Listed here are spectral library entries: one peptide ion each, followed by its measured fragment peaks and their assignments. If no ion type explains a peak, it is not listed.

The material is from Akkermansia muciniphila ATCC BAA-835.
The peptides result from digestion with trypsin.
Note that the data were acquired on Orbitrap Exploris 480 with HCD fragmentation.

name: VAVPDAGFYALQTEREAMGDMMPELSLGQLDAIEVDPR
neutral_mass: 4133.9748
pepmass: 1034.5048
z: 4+
mzs: [104.053,120.080,136.075,143.118,171.113,175.119,199.108,201.123,227.102,270.180,272.172,340.187,387.199,427.221,486.263,553.295,615.309,728.395,729.388,757.385,799.433,876.452,914.459,1027.536,1061.503,1127.026,1155.603,1212.615,1325.704,1412.736]
intensities: [79,57,51,64,258,51,66,55,192,102,999,94,101,66,50,44,197,131,50,43,111,69,333,211,109,71,86,270,61,54]
ion: ["immonium M","immonium F","immonium Y","a2","b2","y1","int(PE-CO)","int(LS)","int(PE)","b3","y2","int(PEL)","y3","int(PELS)","y4","b6","y5","y6","a8","b8","y7","y16²⁺","y8","y9","b20²⁺","b21²⁺","y10","y11","y12","y13"]
Probability: 0.99